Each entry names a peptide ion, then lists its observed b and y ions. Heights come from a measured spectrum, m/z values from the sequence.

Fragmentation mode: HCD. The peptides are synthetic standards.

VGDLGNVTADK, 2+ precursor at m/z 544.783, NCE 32
- 157.097=220 b2
- 262.140=150 y2
- 272.124=799 b3
- 333.177=140 y3
- 434.225=370 y4
- 533.293=140 y5
- 647.336=170 y6
- 704.357=999 y7
- 817.441=400 y8
- 932.468=330 y9
- 989.490=929 y10

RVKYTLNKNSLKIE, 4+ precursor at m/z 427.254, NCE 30
- 148.060=999 y1
- 183.117=50 b4+++
- 251.665=50 y4++
- 256.177=270 b2
- 261.145=310 y2
- 274.171=480 b4++
- 324.695=100 b5++
- 384.272=809 b3
- 387.228=60 y10+++
- 389.239=500 y3
- 402.231=80 b10+++
- 416.250=150 y7++
- 438.259=110 b7++
- 473.272=210 y8++
- 482.624=70 b12+++
- 502.306=490 b8++
- 520.319=100 b13+++
- 529.814=170 y9++
- 547.335=100 b4
- 559.327=100 b9++
- 580.338=250 y10++
- 589.356=380 y5
- 602.844=100 b10++
- 648.383=110 b5
- 659.385=220 b11++
- 703.398=140 y6
- 723.433=100 b12++
- 875.510=170 b7

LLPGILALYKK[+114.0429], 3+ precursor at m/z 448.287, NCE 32
- 227.175=569 b2
- 261.156=569 y1
- 381.250=609 b4
- 389.251=749 y2
- 552.314=739 y3
- 558.842=360 y9++
- 665.398=460 y4
- 736.435=999 y5
- 849.519=739 y6
- 962.603=110 y7
- 1019.625=300 y8

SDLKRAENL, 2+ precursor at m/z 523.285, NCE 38
- 132.102=260 y1
- 203.066=579 b2
- 246.145=130 y2
- 300.677=10 b5++
- 316.150=40 b3
- 336.195=30 b6++
- 365.714=350 y6++
- 400.717=170 b7++
- 422.256=390 y7++
- 444.245=30 b4
- 457.738=160 b8++
- 479.769=110 y8++
- 602.326=529 y5
- 671.383=70 b6
- 730.421=999 y6
- 800.426=300 b7
- 843.505=420 y7
- 914.469=220 b8
- 958.532=60 y8

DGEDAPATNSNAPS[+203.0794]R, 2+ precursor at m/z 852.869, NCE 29
- 173.056=50 b2
- 175.119=20 y1
- 302.098=280 b3
- 417.125=220 b4
- 488.162=360 b5
- 562.283=260 y3
- 609.292=270 y10++
- 633.320=60 y4
- 644.810=50 y11++
- 747.363=40 y5
- 757.300=40 b8
- 834.395=100 y6
- 948.438=120 y7
- 958.375=10 b10
- 1049.486=160 y8
- 1120.523=80 y9
- 1143.455=70 b12
- 1217.576=999 y10
- 1288.613=50 y11
- 1403.640=40 y12

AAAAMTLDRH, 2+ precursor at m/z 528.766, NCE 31
- 143.081=519 b2
- 156.077=999 y1
- 214.119=739 b3
- 285.156=370 b4
- 312.178=230 y2
- 321.172=50 y5++
- 386.692=200 y6++
- 416.196=50 b5
- 422.211=330 y7++
- 427.205=200 y3
- 457.729=500 y8++
- 493.248=250 y9++
- 540.289=280 y4
- 641.337=999 y5
- 772.377=859 y6
- 843.414=480 y7
- 901.456=140 b9
- 914.451=290 y8

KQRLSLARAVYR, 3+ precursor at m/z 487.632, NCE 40
- 175.119=999 y1
- 338.182=150 y2
- 368.217=40 y6++
- 413.262=70 b3
- 424.759=40 y7++
- 437.251=180 y3
- 468.275=210 y8++
- 477.304=170 b8++
- 508.288=519 y4
- 512.822=70 b9++
- 524.817=310 y9++
- 562.357=130 b10++
- 602.867=30 y10++
- 613.378=50 b5
- 643.888=80 b11++
- 726.462=40 b6
- 797.499=70 b7

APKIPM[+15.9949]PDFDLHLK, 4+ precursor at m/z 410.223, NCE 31
- 147.113=460 y1
- 169.097=170 b2
- 199.132=200 y3++
- 254.168=230 b5++
- 255.674=959 y4++
- 260.197=509 y2
- 297.192=200 b3
- 313.187=40 y5++
- 327.686=80 b6++
- 328.843=80 y8+++
- 386.721=160 y6++
- 397.256=699 y3
- 410.276=999 b4
- 444.235=80 y7++
- 492.761=809 y8++
- 507.329=140 b5
- 510.340=599 y4
- 522.950=30 y13+++
- 566.279=30 y9++
- 614.805=200 y10++
- 625.367=480 y5
- 654.364=110 b6
- 772.435=709 y6
- 887.462=649 y7
- 984.515=619 y8

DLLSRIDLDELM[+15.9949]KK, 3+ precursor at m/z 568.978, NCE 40
- 147.113=387 y1
- 229.118=861 b2
- 268.167=50 y4++
- 275.208=587 y2
- 293.171=25 b5++
- 332.689=25 y5++
- 342.202=50 b3
- 390.202=37 y6++
- 407.227=50 b7++
- 422.243=287 y3
- 446.744=37 y7++
- 535.327=187 y4
- 585.336=649 b5
- 638.850=37 y10++
- 664.370=225 y5
- 682.366=437 y11++
- 698.420=325 b6
- 738.908=637 y12++
- 779.397=175 y6
- 795.450=112 y13++
- 813.446=999 b7
- 892.481=62 y7
- 926.531=50 b8
- 1041.557=100 b9
- 1120.592=50 y9
- 1170.600=37 b10

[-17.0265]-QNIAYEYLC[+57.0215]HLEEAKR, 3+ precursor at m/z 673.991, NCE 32
- 175.119=210 y1
- 226.082=130 b2
- 303.214=30 y2
- 339.166=949 b3
- 374.251=80 y3
- 410.203=569 b4
- 441.743=120 y7++
- 503.294=120 y4
- 521.759=320 y8++
- 573.267=60 b5
- 578.301=260 y9++
- 632.336=210 y5
- 659.832=639 y10++
- 702.309=20 b6
- 724.354=779 y11++
- 745.420=250 y6
- 805.885=999 y12++
- 841.404=589 y13++
- 882.479=300 y7
- 897.946=20 y14++
- 1042.510=290 y8
- 1155.594=90 y9
- 1318.657=50 y10

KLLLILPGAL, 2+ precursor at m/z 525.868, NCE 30
- 132.102=450 y1
- 203.139=180 y2
- 242.186=20 b2
- 260.160=50 y3
- 347.765=20 b6++
- 355.270=100 b3
- 357.213=999 y4
- 468.354=190 b4
- 470.297=559 y5
- 581.438=519 b5
- 694.523=609 b6
- 848.597=340 b8
- 919.634=380 b9

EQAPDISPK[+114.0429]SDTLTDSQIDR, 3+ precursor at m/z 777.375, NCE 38
- 175.119=500 y1
- 258.108=500 b2
- 290.146=110 y2
- 329.146=110 b3
- 403.230=130 y3
- 426.198=10 b4
- 531.289=90 y4
- 618.321=999 y5
- 654.309=10 b6
- 733.348=390 y6
- 746.866=50 y12++
- 795.392=420 y13++
- 799.389=10 b14++
- 834.395=759 y7
- 838.908=30 y14++
- 947.479=260 y8
- 1001.490=10 y17++
- 1048.527=380 y9
- 1163.554=200 y10
- 1250.586=539 y11
- 1492.724=70 y12
- 1589.777=180 y13
- 1676.809=60 y14

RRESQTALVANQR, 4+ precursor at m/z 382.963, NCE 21
- 175.119=20 y1
- 244.632=30 y4++
- 294.167=30 y5++
- 303.178=50 y2
- 379.699=70 b6++
- 415.217=390 b7++
- 417.220=230 y3
- 471.759=999 b8++
- 488.258=410 y4
- 521.294=370 b9++
- 556.812=50 b10++
- 587.326=90 y5
- 700.410=20 y6

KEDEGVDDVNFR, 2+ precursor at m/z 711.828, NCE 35
- 175.119=316 y1
- 258.145=202 b2
- 322.187=139 y2
- 373.172=278 b3
- 436.230=177 y3
- 502.214=76 b4
- 535.299=999 y4
- 559.236=38 b5
- 650.326=784 y5
- 658.304=89 b6
- 765.353=632 y6
- 773.331=63 b7
- 864.421=215 y7
- 888.358=101 b8
- 921.442=936 y8
- 987.427=25 b9
- 1050.485=582 y9
- 1101.469=25 b10
- 1165.512=911 y10
- 1294.555=569 y11